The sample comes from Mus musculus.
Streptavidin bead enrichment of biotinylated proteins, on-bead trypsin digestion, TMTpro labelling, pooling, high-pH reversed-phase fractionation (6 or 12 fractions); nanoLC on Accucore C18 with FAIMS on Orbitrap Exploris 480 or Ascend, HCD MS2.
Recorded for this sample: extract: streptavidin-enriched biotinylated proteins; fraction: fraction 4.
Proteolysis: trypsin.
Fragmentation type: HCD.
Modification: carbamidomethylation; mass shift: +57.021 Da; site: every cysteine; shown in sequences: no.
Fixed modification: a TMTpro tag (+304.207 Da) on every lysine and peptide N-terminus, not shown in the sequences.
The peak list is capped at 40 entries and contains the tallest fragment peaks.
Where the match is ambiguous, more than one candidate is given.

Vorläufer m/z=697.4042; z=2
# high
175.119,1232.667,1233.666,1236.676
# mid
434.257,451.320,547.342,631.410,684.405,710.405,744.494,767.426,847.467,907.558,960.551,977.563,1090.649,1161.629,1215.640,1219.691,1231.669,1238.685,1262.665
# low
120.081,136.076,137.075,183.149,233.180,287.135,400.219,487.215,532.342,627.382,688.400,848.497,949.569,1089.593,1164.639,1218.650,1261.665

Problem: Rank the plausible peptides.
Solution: EIYGPILER
ID confidence: very high, 99%

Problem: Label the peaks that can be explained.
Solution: 136.076 = Y immonium, 175.119 = y1, 287.135 = y2-17, 400.219 = y3-17, 434.257 = b1, 547.342 = b2, 627.382 = y5, 684.405 = y6, 688.400 = prec-18(2+), 710.405 = b3, 767.426 = b4, 847.467 = y7, 949.569 = a6, 960.551 = y8, 977.563 = b6, 1090.649 = b7, 1219.691 = b8

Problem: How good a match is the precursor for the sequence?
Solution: Theoretical m/z 697.4042; mass error +0.1 ppm.

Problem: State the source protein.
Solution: Alpha-aminoadipic semialdehyde synthase, mitochondrial (Aass, Q99K67), residues 902 to 910.

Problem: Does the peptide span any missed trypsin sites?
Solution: It has none.

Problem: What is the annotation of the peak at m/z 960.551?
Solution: The peak at m/z 960.551 comes from y8, that is, the last 8 residues (IYGPILER), charge 1+.